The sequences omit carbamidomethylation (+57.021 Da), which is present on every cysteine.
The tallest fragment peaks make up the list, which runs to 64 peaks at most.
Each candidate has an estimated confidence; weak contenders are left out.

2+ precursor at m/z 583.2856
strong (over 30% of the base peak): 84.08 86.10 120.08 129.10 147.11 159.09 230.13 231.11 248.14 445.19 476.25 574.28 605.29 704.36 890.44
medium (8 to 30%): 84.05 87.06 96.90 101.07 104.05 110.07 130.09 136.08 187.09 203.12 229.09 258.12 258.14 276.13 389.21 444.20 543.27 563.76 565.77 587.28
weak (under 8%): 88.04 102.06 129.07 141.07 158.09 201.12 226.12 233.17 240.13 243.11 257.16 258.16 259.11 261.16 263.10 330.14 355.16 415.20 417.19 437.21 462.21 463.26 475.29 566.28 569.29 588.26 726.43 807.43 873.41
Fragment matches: y1 +K at 147.11; y3 +NQ at 389.21; y4 +S at 476.25; y5 +E at 605.29; y6 +V at 704.36; y7 +W at 890.44; b2 +QF at 276.13; b3 +W at 462.21; y1-H2O at 129.10; y1-NH3 at 130.09; y2-H2O at 257.16; y2-NH3 at 258.14; y5-H2O at 587.28; y5-NH3 at 588.26; y7-NH3 at 873.41; y7-NH3^2+ at 437.21; b2-H2O at 258.12; b2-NH3 at 259.11; b3-H2O at 444.20; b3-NH3 at 445.19; b4-H2O at 543.27; a1 at 101.07; a2 at 248.14; prec-H2O^2+ at 574.28; int NQ at 243.11; int SNQ at 330.14; immonium E-H2O at 84.05; immonium K-NH3 at 84.08; immonium N at 87.06; immonium E at 102.06; immonium F at 120.08; immonium W at 159.09
Best match: QFWVESNQK
Probability correct: 0.99
Calculated mass: 1164.5564 Da; Mass error: +0.2 ppm; Explained intensity: 72%; Bond coverage: 6 of 8; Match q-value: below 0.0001; Order not fixed by the main ion series: Q1-F2, N7-Q8

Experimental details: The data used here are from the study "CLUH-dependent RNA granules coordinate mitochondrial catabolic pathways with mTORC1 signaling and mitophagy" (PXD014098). organism=Mus musculus. Conditions of this sample: material: primary hepatocytes; genotype: liver-specific Cluh knockout. The peptides result from digestion with trypsin. Fragmentation: HCD; instrument: Q Exactive.